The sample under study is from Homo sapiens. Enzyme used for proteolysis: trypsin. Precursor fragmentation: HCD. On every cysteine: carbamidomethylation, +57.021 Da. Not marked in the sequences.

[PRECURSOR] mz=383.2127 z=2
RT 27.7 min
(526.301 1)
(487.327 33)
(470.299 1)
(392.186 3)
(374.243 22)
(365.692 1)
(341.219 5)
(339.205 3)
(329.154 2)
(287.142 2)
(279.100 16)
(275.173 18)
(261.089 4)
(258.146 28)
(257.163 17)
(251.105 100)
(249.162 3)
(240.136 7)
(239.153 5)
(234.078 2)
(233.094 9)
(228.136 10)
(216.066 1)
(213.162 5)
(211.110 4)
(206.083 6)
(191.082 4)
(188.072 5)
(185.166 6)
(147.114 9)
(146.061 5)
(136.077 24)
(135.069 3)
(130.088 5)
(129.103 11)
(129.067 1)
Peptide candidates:
* DYLVQK: 0.65
* DYIVQK: 0.25
Peak annotations for the first candidate: a2 (251.11), y4 (487.33), y2-17 (258.15), imm. Y (136.08), y3 (374.24), y2 (275.17), y2-18 (257.16), b2 (279.10), y1-18 (129.10), internal VQ (228.14), y1 (147.11), internal LV-28 (185.17), internal LV (213.16), y1-17 (130.09), internal LVQ (341.22), b2-18 (261.09), b3 (392.19), y4-17 (470.30)